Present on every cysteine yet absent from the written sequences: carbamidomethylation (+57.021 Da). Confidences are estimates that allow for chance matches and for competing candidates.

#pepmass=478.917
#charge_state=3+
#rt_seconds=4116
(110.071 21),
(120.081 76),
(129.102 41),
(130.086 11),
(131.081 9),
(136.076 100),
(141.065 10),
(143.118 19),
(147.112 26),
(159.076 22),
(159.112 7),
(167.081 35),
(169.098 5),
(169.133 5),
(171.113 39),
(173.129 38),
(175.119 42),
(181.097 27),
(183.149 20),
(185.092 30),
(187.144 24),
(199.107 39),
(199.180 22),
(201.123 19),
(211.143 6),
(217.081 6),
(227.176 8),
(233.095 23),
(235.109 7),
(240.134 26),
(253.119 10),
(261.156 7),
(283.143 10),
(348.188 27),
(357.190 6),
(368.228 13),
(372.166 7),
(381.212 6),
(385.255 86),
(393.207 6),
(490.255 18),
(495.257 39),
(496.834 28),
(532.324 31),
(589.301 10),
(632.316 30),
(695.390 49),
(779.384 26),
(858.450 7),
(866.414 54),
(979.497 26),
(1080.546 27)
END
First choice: ASVPTLSFHFSGGK, 0.99
Theoretical neutral mass: 1433.7303 Da
Intensity explained: 40%
Backbone bonds with an ion: 11 of 13
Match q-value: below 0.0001
Protein match: Peptidase A1 domain-containing protein (A0A3Q7FT62)
Measured neutral mass: 1433.729 Da
Order not shown by the fragments: A1-S2
Ion assignments:
ion	m/z
F immonium	120.081
y8	866.414
y1-18	129.102
y5	495.257
y6	632.316
y10	1080.546
y4	348.188
y7	779.384
y1	147.112
b3-18	240.134
y9	979.497
b2	159.076
H immonium	110.071
y9^2+	490.255
y1-17	130.086
y11^2+	589.301
b2-18	141.065
y3^2+	131.081
y3	261.156
internal-SFH	372.166
y11^3+	393.207

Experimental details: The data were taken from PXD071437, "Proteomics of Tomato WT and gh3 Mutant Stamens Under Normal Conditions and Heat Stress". Sample from Solanum lycopersicum. The sample: strain: Micro-Tom; material: stamens from 10 mm floral buds. Proteins were digested with trypsin. Instrument of acquisition: Q Exactive.